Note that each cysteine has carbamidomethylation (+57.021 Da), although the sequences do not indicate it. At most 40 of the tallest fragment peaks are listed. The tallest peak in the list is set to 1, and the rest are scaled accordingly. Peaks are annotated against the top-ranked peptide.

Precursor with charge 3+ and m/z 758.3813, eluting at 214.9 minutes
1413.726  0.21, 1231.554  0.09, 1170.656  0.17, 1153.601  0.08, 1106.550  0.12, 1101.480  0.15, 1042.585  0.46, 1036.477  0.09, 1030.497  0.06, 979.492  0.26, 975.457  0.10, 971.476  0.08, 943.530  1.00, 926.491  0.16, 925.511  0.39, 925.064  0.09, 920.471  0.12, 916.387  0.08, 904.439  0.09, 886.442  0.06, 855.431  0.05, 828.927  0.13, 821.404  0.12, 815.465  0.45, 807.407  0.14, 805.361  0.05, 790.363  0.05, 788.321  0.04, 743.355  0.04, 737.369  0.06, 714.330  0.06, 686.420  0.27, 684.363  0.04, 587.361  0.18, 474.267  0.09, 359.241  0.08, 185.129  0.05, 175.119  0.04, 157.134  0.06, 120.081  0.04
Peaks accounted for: y1 +R = 175.12, y3 +IA = 359.24, y4 +D = 474.27, y5 +L = 587.36, y6 +V = 686.42, y7 +E = 815.47, y8 +Q = 943.53, y9 +V = 1042.59, y10 +Q = 1170.66, y12 +DQ = 1413.73, y14²⁺ +DK = 828.93, y15²⁺ +D = 886.44, y16²⁺ +W = 979.49, b2 +AL = 185.13, b10 = 1231.55, y8-H2O = 925.51, y8-NH3 = 926.49, y10-NH3 = 1153.60, y17-NH3²⁺ = 1036.48, a2 = 157.13
Top candidate: ALMWDDKDQQVQEVLDIAR [confident]
Molecular formula: C98H157N27O33S
Bonds covered: 14 of 18
From protein: Transmembrane protein (TGVEG_226450, A0A125YK49)
Residues: 276-294
Species: Toxoplasma gondii
Measured neutral mass: 2272.122 Da
Order taken from the database: A1-L2, D6-K7, D8-Q9, I17-A18

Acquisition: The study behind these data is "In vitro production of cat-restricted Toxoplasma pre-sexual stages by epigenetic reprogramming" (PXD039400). Species listed for the study: Homo sapiens and Toxoplasma gondii RH. Experimental condition: strain: RH AP2XII-1 mAID / AP2XI-2 mAID; material: infected human foreskin fibroblast cells; genotype: AP2XII-1 and AP2XI-2 conditional double knockdown (auxin-inducible degron); treatment: indole-3-acetic acid (AP2 depletion); time: 48 h; medium: DMEM with 10% fetal bovine serum. Digestion protease: trypsin. The instrument in this experiment was Q Exactive HF.